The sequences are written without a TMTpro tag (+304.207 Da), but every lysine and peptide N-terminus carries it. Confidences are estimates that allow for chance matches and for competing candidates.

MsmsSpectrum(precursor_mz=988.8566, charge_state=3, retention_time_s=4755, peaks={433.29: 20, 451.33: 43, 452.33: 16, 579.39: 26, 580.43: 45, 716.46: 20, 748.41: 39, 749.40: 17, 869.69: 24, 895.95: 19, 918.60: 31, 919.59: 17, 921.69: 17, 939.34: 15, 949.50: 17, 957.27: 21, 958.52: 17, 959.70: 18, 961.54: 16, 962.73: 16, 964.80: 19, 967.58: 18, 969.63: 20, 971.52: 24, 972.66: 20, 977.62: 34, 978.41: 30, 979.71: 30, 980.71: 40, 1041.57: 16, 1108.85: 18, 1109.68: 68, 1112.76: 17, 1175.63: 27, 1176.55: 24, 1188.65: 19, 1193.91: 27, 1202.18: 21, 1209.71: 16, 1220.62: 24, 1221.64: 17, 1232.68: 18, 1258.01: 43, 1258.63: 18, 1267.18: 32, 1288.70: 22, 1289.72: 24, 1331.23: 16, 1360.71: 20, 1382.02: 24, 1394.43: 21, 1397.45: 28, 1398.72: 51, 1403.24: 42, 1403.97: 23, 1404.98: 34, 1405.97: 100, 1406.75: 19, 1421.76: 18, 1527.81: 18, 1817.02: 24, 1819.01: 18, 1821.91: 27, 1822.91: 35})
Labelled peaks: 451.33 -> y1 +K; 579.39 -> y2 +Q; 716.46 -> y3 +H; 1220.62 -> y7; 895.95 -> y12++; 433.29 -> b1 +Q; 748.41 -> b4 +LSD; 918.60 -> b6 +GI; 1175.63 -> b8 +QE; 1288.70 -> b9 +L; 1193.91 -> b18++; 1258.01 -> b19++ +Q; 961.54 -> y5-NH3; 1398.72 -> b10-H2O; 1527.81 -> b11-NH3; 452.33 -> y1 13C; 749.40 -> b4 13C; 919.59 -> b6 13C; 1176.55 -> b8 13C; 1221.64 -> y7 13C
Best hit: QLSDGIQELQQSLNQDFHQK
Certainty: 99%
Modifications: only the fixed ones | Molecular formula: C116[13C]14H208N32[15N]4O42 | Precursor mass error: -4.0 ppm | Bond coverage: 9 of 19 | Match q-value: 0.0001 | Protein match: Kinetochore protein Nuf2 (NUF2, Q9BZD4) | Position in protein: 182-201

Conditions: Species of origin: Homo sapiens. HEK293T cells were subjected to Torin1 treatment or withdrawal of single amino acids, and newly synthesized proteins were labelled with azidohomoalanine, enriched on streptavidin and quantified by TMTpro 16plex. Trypsin digestion with RapiGest, TMTpro 16plex labelling, C18 SPE, Accucore150 column 180 min gradient, Orbitrap Fusion Lumos, MS3 TMT with real-time search. Conditions of this sample: strain: HEK293T; material: cultured cells; extract: AHA-labelled newly synthesized proteins, streptavidin enrichment. The protein sample was treated with trypsin for digestion. MS2 spectra: CID, acquired on Orbitrap Fusion Lumos. MS2 resolution: low (0.5 m/z tolerance).